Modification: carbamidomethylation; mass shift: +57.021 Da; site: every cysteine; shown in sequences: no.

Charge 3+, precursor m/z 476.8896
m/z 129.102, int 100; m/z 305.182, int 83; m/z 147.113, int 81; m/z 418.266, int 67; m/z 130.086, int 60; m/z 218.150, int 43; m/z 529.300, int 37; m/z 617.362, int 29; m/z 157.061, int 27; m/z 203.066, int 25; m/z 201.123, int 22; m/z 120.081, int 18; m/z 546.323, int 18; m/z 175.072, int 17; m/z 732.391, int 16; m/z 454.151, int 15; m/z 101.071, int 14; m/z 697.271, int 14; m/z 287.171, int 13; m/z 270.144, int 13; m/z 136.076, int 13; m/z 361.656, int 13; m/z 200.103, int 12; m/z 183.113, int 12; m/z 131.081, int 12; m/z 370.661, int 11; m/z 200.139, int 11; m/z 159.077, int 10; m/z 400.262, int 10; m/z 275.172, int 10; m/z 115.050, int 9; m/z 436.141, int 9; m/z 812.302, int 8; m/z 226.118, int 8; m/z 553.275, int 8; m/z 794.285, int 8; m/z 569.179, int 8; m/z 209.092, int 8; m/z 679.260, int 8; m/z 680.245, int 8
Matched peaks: y1 at 147.11 | y2 at 218.15 | y3 at 305.18 | y4 at 418.27 | y5 at 546.32 | y6 at 617.36 | y7 at 732.39 | b2 at 203.07 | b5 at 569.18 | b6 at 697.27 | b7 at 812.30 | y1-H2O at 129.10 | y1-NH3 at 130.09 | y2-H2O at 200.14 | y2-NH3 at 201.12 | y3-H2O at 287.17 | y5-NH3 at 529.30 | b6-H2O at 679.26 | b6-NH3 at 680.25 | b7-H2O at 794.29 | a2 at 175.07 | internal-SA-CO at 131.08 | internal-SA at 159.08 | internal-AQ at 200.10 | internal-D[Cation:Al]KDA at 454.15 | imm(Q) at 101.07
Interpretation: SDLNDKDAQLSAK + an aluminium ion in place of three protons (+23.958 Da) (site open) [high, 90%]
Source protein: Putative immunoreactive 43 kDa antigen PG32 (PBR_2501, D8DZE1); Location: 233-245; Measured neutral mass: 1427.647 Da

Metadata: The sample was taken from Segatella baroniae B14. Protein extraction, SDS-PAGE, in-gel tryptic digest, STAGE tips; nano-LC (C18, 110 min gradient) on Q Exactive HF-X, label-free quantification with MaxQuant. Conditions of this sample: strain: B14; material: cells; medium: M2-B. The peptides result from digestion with trypsin. The technique used to fragment the peptides was HCD.